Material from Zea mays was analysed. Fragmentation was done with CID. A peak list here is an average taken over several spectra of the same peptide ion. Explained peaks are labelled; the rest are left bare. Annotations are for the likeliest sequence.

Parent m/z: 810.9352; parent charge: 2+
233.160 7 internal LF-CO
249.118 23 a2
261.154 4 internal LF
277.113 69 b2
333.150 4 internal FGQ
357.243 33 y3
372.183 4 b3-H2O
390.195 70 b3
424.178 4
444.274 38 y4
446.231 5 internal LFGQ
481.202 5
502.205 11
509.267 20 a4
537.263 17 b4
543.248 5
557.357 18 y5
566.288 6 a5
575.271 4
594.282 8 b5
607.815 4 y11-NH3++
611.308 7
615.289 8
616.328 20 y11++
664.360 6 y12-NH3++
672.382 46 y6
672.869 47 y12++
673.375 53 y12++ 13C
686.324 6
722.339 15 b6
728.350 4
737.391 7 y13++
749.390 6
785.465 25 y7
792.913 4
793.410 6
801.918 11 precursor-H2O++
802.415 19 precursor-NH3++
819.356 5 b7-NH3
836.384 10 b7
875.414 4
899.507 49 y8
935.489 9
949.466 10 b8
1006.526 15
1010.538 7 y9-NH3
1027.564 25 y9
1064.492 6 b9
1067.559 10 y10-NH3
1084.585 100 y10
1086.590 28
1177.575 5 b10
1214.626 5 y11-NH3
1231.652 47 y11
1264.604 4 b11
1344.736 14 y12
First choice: FELFGQNIDLSPLK
Estimated confidence: confident
Mods: none | Elemental formula: C76H117N17O22 | Bonds covered: 11 of 13